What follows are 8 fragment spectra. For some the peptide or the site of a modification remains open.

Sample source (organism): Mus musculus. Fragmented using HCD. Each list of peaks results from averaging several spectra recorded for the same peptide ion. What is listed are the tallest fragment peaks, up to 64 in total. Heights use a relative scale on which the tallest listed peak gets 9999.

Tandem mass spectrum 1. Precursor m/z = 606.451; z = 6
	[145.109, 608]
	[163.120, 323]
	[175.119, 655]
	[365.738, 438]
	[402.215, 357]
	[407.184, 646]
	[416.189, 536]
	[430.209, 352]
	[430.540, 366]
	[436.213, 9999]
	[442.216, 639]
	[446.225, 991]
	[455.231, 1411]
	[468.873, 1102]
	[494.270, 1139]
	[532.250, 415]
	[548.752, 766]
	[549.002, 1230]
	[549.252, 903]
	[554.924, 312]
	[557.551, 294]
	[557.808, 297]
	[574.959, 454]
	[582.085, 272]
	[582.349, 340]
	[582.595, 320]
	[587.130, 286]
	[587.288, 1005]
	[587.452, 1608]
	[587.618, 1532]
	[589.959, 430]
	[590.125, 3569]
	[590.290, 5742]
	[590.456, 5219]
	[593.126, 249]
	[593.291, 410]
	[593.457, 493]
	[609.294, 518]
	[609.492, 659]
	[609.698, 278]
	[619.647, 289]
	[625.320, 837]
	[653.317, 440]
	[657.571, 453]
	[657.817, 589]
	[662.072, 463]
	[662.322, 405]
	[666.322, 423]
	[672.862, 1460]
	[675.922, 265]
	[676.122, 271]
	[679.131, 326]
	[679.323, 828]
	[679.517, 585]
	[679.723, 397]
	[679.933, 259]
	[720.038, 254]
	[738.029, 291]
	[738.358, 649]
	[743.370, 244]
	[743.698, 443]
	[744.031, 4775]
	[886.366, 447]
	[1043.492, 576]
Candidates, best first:
  (+144.10)-MELERPGK(+144.10)DGGSRGDS(+79.97)PGDSRGDSRGDFATR (tentative, 40%)
  (+144.10)-MELERPGK(+144.10)DGGS(+79.97)RGDSPGDSRGDSRGDFATR (speculative, 20%)
  (+144.10)-MELERPGK(+144.10)DGGSRGDSPGDS(+79.97)RGDSRGDFATR (speculative, 15%)
  (+144.10)-MELERPGK(+144.10)DGGSRGDSPGDSRGDS(+79.97)RGDFATR (speculative, 15%)
Protein match: Fibrinogen alpha chain (Fga, E9PV24); Protein positions: 260-290; Organism: Mus musculus
Peak labels (top candidate): 145.11 intact tag; 175.12 y1; 402.22 b5 2+; 442.22 y12 3+; 446.23 y8-H2O 2+; 455.23 y8 2+; 494.27 y4; 532.25 y10-H2O 2+; 590.13 precursor-H3PO4 6+; 590.29 precursor-H3PO4 6+ 13C; 590.46 precursor-H3PO4 6+ 13C2; 609.29 y5; 625.32 b15 3+; 666.32 y6; 672.86 b9 2+

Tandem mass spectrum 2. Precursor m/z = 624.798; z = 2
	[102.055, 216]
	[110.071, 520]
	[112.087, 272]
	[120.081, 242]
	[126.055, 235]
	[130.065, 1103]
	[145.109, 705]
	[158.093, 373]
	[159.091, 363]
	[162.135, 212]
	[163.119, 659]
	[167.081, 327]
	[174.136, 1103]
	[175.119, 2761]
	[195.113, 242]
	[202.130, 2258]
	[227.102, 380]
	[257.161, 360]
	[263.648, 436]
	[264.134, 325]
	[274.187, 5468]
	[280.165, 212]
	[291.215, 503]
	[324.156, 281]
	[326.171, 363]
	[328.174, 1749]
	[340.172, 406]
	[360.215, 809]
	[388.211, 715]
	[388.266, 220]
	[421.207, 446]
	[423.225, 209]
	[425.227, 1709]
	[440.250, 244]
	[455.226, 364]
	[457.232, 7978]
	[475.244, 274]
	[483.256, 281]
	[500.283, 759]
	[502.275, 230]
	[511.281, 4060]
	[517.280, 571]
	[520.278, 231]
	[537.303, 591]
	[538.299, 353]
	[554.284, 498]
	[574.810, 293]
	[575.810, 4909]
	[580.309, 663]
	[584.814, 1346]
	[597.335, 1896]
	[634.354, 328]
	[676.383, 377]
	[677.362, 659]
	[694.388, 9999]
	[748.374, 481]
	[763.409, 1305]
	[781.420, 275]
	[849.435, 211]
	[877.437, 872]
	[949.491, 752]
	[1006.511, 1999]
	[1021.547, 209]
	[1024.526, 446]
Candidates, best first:
  (+144.10)-GWS(+79.97)PPPEVR (firm, 99%)
Elemental formula: C51[13C]3H82N14[15N]O17P; Backbone bonds with an ion: 7 of 8; Protein match: Acetyl-coenzyme A synthetase, cytoplasmic (Acss2, Q9QXG4); Protein positions: 28-36; Organism: Mus musculus
Peak labels: 102.06 imm. E; 112.09 imm. R-NH3; 145.11 intact tag; 158.09 y1-NH3; 159.09 imm. W; 174.14 a1; 175.12 y1; 195.11 int(PP); 202.13 b1; 227.10 int(PE); 257.16 y2-NH3; 274.19 y2; 324.16 int(PPE); 326.17 int(PEV); 360.22 a2; 388.21 b2; 421.21 int(PPPE); 423.23 int(PPEV); 457.23 b3-H3PO4; 475.24 y8-H3PO4 2+; 483.26 y4-NH3; 500.28 y4; 520.28 int(PPPEV); 554.28 b4-H3PO4; 575.81 precursor-H3PO4 2+; 580.31 y5-NH3; 597.34 y5; 676.38 y6-H2O; 677.36 y6-NH3; 694.39 y6; 763.41 y7-H3PO4; 877.44 b7-H3PO4; 949.49 y8-H3PO4

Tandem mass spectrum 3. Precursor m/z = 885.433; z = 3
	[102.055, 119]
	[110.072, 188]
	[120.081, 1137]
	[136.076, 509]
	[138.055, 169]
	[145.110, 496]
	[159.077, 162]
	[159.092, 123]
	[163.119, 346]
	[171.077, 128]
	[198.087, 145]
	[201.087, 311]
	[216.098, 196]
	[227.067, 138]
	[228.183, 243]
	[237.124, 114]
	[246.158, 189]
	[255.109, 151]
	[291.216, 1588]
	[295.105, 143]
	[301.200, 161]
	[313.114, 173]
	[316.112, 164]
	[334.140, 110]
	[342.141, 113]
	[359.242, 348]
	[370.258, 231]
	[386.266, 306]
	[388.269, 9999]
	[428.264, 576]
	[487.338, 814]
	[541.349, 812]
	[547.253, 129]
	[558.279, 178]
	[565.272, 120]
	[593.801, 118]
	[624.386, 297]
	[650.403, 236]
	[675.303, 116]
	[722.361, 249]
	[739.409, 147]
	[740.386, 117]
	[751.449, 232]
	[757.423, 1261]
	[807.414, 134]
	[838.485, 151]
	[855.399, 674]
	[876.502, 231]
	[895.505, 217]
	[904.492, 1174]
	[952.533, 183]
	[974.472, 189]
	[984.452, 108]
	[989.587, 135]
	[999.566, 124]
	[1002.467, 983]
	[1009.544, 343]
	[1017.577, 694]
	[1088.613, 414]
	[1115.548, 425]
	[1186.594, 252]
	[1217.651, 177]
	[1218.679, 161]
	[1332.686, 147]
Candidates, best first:
  (+144.10)-TIS(+79.97)LTDFLAEDGGTGGGSTYVPK(+144.10) (firm, 98%)
Elemental formula: C108[13C]6H181N26[15N]2O42P; Backbone bonds with an ion: 15 of 22; Protein match: Eukaryotic translation initiation factor 4B (Eif4b, Q8BGD9); Protein positions: 14-36; Organism: Mus musculus
Peak labels: 102.06 imm. E; 120.08 imm. F; 136.08 imm. Y; 145.11 intact tag; 159.08 int(GT); 198.09 int(GGT-H2O); 201.09 int(AE); 216.10 int(GGT); 246.16 b1; 291.22 y1; 316.11 int(AED); 359.24 b2; 370.26 y2-H2O; 388.27 y2; 428.26 b3-H3PO4; 487.34 y3; 541.35 b4-H3PO4; 650.40 y4; 722.36 b5-H2O; 751.45 y5; 757.42 b6-H3PO4; 838.49 y6; 855.40 b6; 895.51 y7; 904.49 b7-H3PO4; 952.53 y8; 974.47 a7; 984.45 b7-H2O; 1002.47 b7; 1009.54 y9; 1017.58 b8-H3PO4; 1088.61 b9-H3PO4; 1115.55 b8; 1186.59 b9; 1217.65 b10-H3PO4; 1332.69 b11-H3PO4

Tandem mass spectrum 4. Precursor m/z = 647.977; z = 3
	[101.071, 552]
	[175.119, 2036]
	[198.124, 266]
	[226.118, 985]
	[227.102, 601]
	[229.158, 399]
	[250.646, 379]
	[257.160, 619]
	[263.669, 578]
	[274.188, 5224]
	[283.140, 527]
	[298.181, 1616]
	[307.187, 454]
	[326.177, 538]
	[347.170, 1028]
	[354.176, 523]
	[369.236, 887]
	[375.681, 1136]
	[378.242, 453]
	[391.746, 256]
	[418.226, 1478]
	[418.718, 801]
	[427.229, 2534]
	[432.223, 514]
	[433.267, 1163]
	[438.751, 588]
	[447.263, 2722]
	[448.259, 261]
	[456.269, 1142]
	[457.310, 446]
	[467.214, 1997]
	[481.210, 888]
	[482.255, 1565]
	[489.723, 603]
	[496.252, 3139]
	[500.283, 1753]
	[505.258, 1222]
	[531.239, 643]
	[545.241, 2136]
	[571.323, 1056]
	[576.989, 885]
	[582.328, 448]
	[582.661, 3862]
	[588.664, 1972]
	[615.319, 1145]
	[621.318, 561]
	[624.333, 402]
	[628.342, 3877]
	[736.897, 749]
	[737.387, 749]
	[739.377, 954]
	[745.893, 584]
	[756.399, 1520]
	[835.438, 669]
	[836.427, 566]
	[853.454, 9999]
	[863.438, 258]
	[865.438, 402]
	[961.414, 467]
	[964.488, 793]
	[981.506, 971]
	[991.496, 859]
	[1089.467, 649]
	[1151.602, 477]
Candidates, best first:
  (+144.10)-RRS(+79.97)S(+79.97)GLQPQGAPEVR (firm, 99%)
Elemental formula: C71[13C]3H130N27[15N]O29P2; Backbone bonds with an ion: 9 of 14
Peak labels: 101.07 imm. Q; 175.12 y1; 198.12 int(QP-CO); 226.12 int(QP); 227.10 int(PE); 229.16 b2 2+; 250.65 y4 2+; 257.16 y2-NH3; 263.67 b3-H3PO4 2+; 274.19 y2; 283.14 int(PQG); 326.18 int(PEV); 347.17 b4-H3PO4 2+; 354.18 int(QPQ); 375.68 b5-H3PO4 2+; 418.23 y8-H2O 2+; 418.72 y8-NH3 2+; 427.23 y8 2+; 432.22 b6-H3PO4 2+; 457.31 b2; 481.21 b6 2+; 496.25 b7-H3PO4 2+; 500.28 y4; 545.24 b7 2+; 571.32 y5; 615.32 precursor-H3PO4 3+; 628.34 y6; 739.38 y7-NH3; 756.40 y7; 835.44 y8-H2O; 836.43 y8-NH3; 853.45 y8; 863.44 b6-H3PO4; 961.41 b6; 964.49 y9-NH3; 981.51 y9; 991.50 b7-H3PO4; 1089.47 b7

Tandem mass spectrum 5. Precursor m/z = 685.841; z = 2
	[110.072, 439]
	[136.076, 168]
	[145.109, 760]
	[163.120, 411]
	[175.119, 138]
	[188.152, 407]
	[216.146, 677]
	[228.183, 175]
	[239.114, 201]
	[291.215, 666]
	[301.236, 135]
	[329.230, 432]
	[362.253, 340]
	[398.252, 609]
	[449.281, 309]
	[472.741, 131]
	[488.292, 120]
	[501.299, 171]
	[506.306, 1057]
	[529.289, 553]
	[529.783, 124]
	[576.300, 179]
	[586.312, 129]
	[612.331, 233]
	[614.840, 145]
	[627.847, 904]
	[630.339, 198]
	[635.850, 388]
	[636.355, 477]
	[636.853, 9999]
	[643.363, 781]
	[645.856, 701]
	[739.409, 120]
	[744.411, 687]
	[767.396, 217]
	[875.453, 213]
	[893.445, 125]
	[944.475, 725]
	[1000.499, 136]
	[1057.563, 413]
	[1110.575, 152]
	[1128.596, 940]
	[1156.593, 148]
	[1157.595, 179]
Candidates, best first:
  (+144.10)-ALS(+79.97)MTHGSAK(+144.10) (firm, 99%)
Elemental formula: C49[13C]6H96N15[15N]2O19PS; Backbone bonds with an ion: 9 of 9; Protein match: Sodium-dependent phosphate transporter 2 (Slc20a2, Q80UP8); Protein positions: 314-323; Organism: Mus musculus
Peak labels: 110.07 imm. H; 145.11 intact tag; 188.15 a1; 216.15 b1; 239.11 int(TH); 291.22 y1; 301.24 a2; 329.23 b2; 362.25 y2; 398.25 b3-H3PO4; 449.28 y3; 472.74 y8-H3PO4 2+; 488.29 y4-H2O; 506.31 y4; 529.29 b4-H3PO4; 630.34 b5-H3PO4; 636.85 precursor-H3PO4 2+; 643.36 y5; 744.41 y6; 767.40 b6-H3PO4; 875.45 y7; 944.48 y8-H3PO4; 1057.56 y9-H3PO4

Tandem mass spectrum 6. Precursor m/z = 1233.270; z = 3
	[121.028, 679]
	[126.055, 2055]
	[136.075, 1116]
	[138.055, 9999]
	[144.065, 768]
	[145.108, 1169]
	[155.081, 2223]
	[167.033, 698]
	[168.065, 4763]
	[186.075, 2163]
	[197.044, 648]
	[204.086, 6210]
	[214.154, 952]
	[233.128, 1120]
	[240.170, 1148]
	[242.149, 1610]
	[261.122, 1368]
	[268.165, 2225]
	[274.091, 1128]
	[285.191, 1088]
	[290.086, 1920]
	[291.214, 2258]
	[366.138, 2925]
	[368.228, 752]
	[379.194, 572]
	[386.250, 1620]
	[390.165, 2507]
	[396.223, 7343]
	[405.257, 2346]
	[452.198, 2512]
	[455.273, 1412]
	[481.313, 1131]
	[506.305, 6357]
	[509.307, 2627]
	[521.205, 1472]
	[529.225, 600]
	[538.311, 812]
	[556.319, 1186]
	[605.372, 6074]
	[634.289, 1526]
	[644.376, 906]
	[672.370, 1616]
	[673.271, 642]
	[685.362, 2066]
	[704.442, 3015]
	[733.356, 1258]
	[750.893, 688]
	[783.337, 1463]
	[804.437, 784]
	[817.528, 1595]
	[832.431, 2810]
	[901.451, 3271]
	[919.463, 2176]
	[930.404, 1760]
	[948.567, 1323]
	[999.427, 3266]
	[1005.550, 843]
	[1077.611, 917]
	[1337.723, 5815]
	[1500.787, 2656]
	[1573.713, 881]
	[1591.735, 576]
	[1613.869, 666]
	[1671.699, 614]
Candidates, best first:
  (+144.10)-LQS(+79.97)TEFSPSGSEAGSPGLQIYPYEMLVVTNK(+144.10) (good, 90%)
  (+144.10)-LQST(+79.97)EFSPSGSEAGSPGLQIYPYEMLVVTNK(+144.10) (speculative, 10%)
Elemental formula: C156[13C]6H254N37[15N]2O55PS; Backbone bonds with an ion: 14 of 30
Peak labels (top candidate): 136.08 imm. Y; 145.11 intact tag; 155.08 int(PG); 214.15 int(LQ-CO); 233.13 int(YP-CO); 242.15 int(LQ); 261.12 int(YP); 268.17 int(PGL); 291.21 y1; 386.25 b2; 390.17 int(PYE); 396.22 int(PGLQ); 405.26 y2; 455.27 b3-H3PO4; 506.31 y3; 509.31 int(PGLQI); 521.21 int(PYEM); 529.23 int(PSGSEA); 556.32 b4-H3PO4; 605.37 y4; 634.29 int(PYEML); 672.37 int(PGLQIY); 685.36 b5-H3PO4; 704.44 y5; 733.36 int(PYEMLV); 750.89 y11 2+; 783.34 b5; 817.53 y6; 832.43 b6-H3PO4; 919.46 b7-H3PO4; 930.40 b6; 948.57 y7; 999.43 b7-H2O; 1077.61 y8; 1337.72 y10; 1500.79 y11; 1591.74 b15-H3PO4; 1613.87 y12; 1671.70 b15-H2O

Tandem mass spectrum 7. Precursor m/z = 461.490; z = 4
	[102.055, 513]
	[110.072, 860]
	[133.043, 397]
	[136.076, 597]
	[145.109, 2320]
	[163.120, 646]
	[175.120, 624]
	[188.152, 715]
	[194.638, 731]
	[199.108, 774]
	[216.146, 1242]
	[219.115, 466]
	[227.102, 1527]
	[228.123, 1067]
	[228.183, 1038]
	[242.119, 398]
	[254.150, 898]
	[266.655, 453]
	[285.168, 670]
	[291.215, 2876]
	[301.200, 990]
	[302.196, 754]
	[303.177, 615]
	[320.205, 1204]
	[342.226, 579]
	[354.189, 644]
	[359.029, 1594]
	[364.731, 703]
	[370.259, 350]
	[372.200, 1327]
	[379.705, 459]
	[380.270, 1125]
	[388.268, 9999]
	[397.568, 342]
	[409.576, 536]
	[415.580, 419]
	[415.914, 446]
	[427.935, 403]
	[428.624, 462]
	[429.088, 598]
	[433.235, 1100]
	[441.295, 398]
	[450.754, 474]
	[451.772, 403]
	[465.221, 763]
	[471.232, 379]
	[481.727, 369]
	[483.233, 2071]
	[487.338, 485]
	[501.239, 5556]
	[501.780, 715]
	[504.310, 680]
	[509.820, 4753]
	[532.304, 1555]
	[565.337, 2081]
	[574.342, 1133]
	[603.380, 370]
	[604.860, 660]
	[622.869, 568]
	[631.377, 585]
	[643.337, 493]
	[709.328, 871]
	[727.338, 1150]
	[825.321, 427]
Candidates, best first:
  (+144.10)-ASS(+79.97)EPEVC(+57.02)K(+144.10)VPK(+144.10) (good, 85%)
  (+144.10)-AS(+79.97)SEPEVC(+57.02)K(+144.10)VPK(+144.10) (speculative, 15%)
Elemental formula: C68[13C]9H132N18[15N]3O26PS; Backbone bonds with an ion: 9 of 11; Protein match: PML-RARA-regulated adapter molecule 1 (Pram1, Q6BCL1); Protein positions: 330-341; Organism: Mus musculus
Peak labels (top candidate): 102.06 imm. E; 133.04 imm. C(cam); 145.11 intact tag; 188.15 a1; 194.64 y2 2+; 199.11 int(EP-CO); 216.15 b1; 227.10 int(EP); 285.17 b2-H2O; 291.22 y1; 303.18 b2; 370.26 y2-H2O; 372.20 b3-H3PO4; 380.27 y4 2+; 388.27 y2; 415.58 y8 3+; 415.91 y8 3+ 13C; 433.24 int(C(+57.02)K(+144.10)); 451.77 y5-NH3 2+; 487.34 y3; 501.24 b4-H3PO4; 509.82 y6 2+; 532.30 int(VC(+57.02)K(+144.10)); 565.34 y7-H2O 2+; 574.34 y7 2+; 622.87 y8 2+; 631.38 int(VC(+57.02)K(+144.10)V); 727.34 b6-H3PO4; 825.32 b6

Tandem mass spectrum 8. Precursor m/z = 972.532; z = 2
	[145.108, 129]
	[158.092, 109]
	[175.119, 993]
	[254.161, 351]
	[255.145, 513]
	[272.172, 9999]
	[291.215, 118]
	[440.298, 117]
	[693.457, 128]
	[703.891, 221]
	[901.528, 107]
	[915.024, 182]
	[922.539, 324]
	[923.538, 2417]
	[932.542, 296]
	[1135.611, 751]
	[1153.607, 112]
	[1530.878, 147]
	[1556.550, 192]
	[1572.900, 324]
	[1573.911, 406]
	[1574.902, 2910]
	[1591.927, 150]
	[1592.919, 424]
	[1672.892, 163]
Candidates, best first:
  (+144.10)-QPK(+144.10)S(+79.97)RYFLRQPR (good, 85%)
  something unlisted (speculative, 15%)
Elemental formula: C79[13C]6H139N26[15N]2O22P; Backbone bonds with an ion: 2 of 11; Protein match: E3 ubiquitin-protein ligase RNF183 (Rnf183, Q8QZS5); Protein positions: 103-114; Organism: Mus musculus
Peak labels: 145.11 intact tag; 158.09 y1-NH3; 175.12 y1; 254.16 y2-H2O; 255.15 y2-NH3; 272.17 y2; 923.54 precursor-H3PO4 2+; 1573.91 y11-H3PO4; 1672.89 b10